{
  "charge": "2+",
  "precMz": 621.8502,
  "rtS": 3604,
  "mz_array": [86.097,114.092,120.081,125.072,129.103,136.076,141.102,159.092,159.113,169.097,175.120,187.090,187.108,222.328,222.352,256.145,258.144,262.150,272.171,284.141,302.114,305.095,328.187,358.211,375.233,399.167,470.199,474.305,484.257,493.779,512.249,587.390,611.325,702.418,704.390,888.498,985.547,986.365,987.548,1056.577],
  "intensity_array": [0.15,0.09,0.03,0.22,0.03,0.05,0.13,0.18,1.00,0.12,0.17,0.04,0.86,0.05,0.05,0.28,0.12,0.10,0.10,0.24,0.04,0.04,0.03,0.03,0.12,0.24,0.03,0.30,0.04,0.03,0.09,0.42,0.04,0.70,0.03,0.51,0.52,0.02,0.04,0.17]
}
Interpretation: SVAPWDIVISR, near certain
PTMs: none
Formula: C57H91N15O16
Calculated monoisotopic mass: 1241.6768 Da
Error: +7.3 ppm
Intensity explained: 86%
Bond coverage: 9 of 10
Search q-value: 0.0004
Taxon: Sordaria macrospora
Order not shown by the fragments: S1-V2
Labelled peaks: y1 (175.120); y2 (262.150); y3 (375.233); y4 (474.305); y5 (587.390); y6 (702.418); y7 (888.498); y8 (985.547); y9 (1056.577); b2 (187.108); b3 (258.144); y3-NH3 (358.211); b2-H2O (169.097); a2 (159.113); internal PW-CO (256.145); internal PW (284.141); internal WD (302.114); internal DIV (328.187); internal PWD (399.167); internal PWDI (512.249); immonium L/I (86.097); immonium W (159.092)

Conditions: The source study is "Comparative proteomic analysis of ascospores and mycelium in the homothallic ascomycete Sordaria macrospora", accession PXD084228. The material is from Sordaria macrospora. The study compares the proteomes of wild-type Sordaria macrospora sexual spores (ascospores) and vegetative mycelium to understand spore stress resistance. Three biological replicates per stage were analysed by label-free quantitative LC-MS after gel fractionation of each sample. Conditions of this sample: genotype: wild type; medium: SWG medium. The peptides come from proteins digested with trypsin. Recorded with HCD fragmentation (instrument: Q Exactive HF).